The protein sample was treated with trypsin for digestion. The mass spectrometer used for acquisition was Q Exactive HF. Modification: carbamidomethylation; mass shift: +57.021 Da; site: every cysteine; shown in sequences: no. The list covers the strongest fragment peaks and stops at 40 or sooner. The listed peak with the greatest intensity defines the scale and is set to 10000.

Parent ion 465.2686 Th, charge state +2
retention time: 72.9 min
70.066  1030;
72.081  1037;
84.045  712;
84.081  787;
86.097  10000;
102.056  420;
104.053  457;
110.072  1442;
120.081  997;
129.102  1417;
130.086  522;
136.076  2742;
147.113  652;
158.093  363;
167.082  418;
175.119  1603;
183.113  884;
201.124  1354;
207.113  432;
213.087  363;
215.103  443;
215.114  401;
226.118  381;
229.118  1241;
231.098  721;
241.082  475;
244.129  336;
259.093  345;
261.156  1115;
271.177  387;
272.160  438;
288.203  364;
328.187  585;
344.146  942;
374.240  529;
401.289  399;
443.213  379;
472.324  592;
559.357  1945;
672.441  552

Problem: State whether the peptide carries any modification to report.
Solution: None to report.

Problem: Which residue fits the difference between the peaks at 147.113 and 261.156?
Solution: The separation is 114.043, consistent with asparagine (N) at residue mass 114.043.

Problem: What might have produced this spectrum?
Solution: LDIDVLNK (0.98)

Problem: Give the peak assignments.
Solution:
86.097 immonium L/I
129.102 y(1)-H2O
201.124 a(2)
229.118 b(2)
261.156 y(2)
72.081 immonium V
344.146 int. DID
84.081 immonium K-NH3
147.113 y(1)
328.187 int. IDV
374.240 y(3)
130.086 y(1)-NH3
215.103 int. DV
443.213 int. DIDV
244.129 y(2)-NH3

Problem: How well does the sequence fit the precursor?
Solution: The calculated m/z is 465.2687, so the error is -0.3 ppm.

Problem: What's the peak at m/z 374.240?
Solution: m/z: 374.240 | Ion: y(3) | Description: the last 3 residues (LNK), charge 1+

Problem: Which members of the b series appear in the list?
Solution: b2.

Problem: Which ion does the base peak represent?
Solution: The peak at m/z 86.097 belongs to immonium L/I, i.e. the immonium ion of leucine or isoleucine.